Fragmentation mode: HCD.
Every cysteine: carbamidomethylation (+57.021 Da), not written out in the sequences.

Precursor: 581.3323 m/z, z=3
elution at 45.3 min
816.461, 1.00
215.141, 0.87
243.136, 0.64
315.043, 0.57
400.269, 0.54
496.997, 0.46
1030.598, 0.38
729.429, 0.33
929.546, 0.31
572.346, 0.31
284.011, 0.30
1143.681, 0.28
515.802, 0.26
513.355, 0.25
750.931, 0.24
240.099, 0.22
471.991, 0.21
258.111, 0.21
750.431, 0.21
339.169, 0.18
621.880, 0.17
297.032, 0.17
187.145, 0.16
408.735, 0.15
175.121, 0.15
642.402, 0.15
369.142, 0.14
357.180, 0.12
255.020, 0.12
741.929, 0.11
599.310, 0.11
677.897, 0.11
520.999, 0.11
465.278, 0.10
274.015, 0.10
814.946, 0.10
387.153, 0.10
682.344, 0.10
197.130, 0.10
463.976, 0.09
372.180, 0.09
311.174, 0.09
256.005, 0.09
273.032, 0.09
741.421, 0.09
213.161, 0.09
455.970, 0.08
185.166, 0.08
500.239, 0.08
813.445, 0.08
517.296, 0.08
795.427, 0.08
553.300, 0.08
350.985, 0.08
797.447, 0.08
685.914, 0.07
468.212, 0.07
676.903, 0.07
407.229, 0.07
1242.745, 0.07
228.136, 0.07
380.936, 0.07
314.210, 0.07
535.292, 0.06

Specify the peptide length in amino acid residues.
15 residues long.

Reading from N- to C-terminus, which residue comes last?
Arginine [R].

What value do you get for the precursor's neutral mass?
The m/z less the proton mass (1.00728), all multiplied by 3, is 1740.975 Da.

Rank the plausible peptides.
- LEEQVLTISSEIPKR (prob. 0.99)

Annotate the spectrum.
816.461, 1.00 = y7
215.141, 0.87 = a2
243.136, 0.64 = b2
315.043, 0.57 = unknown
400.269, 0.54 = y3
496.997, 0.46 = unknown
1030.598, 0.38 = y9
729.429, 0.33 = y6
929.546, 0.31 = y8
572.346, 0.31 = y10++
284.011, 0.30 = unknown
1143.681, 0.28 = y10
515.802, 0.26 = y9++
513.355, 0.25 = y4
750.931, 0.24 = y13++ isotope
240.099, 0.22 = int(EQ-H2O)
471.991, 0.21 = unknown
258.111, 0.21 = int(EQ)
750.431, 0.21 = y13++
339.169, 0.18 = int(EQV-H2O)
621.880, 0.17 = y11++
297.032, 0.17 = unknown
187.145, 0.16 = unknown
408.735, 0.15 = y7++
175.121, 0.15 = y1
642.402, 0.15 = y5
369.142, 0.14 = int(EEQ-H2O)
357.180, 0.12 = int(EQV)
255.020, 0.12 = unknown
741.929, 0.11 = y13-H2O++ isotope
599.310, 0.11 = b5
677.897, 0.11 = unknown
520.999, 0.11 = unknown
465.278, 0.10 = y8++
274.015, 0.10 = unknown
814.946, 0.10 = y14++
387.153, 0.10 = int(EEQ)
682.344, 0.10 = unknown
197.130, 0.10 = unknown
463.976, 0.09 = unknown
372.180, 0.09 = b3
311.174, 0.09 = unknown
256.005, 0.09 = unknown
273.032, 0.09 = unknown
741.421, 0.09 = y13-H2O++
213.161, 0.09 = int(VL)
455.970, 0.08 = unknown
185.166, 0.08 = int(VL-CO)
500.239, 0.08 = b4
813.445, 0.08 = b7
517.296, 0.08 = unknown
795.427, 0.08 = b7-H2O
553.300, 0.08 = unknown
350.985, 0.08 = unknown
797.447, 0.08 = unknown
685.914, 0.07 = y12++
468.212, 0.07 = unknown
676.903, 0.07 = y12-H2O++
407.229, 0.07 = unknown
1242.745, 0.07 = y11
228.136, 0.07 = int(QV)
380.936, 0.07 = unknown
314.210, 0.07 = int(VLT)
535.292, 0.06 = unknown

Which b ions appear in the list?
b2, b3, b4, b5 and b7.

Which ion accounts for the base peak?
That's y7 at m/z 816.461, in other words the last 7 residues (SSEIPKR), charge 1+.

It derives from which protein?
RAD50-interacting protein 1 (RINT1, Q6NUQ1), residues 88 to 102.

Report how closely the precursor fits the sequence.
The calculated m/z equals 581.3280; accordingly, the error equals +7.4 ppm.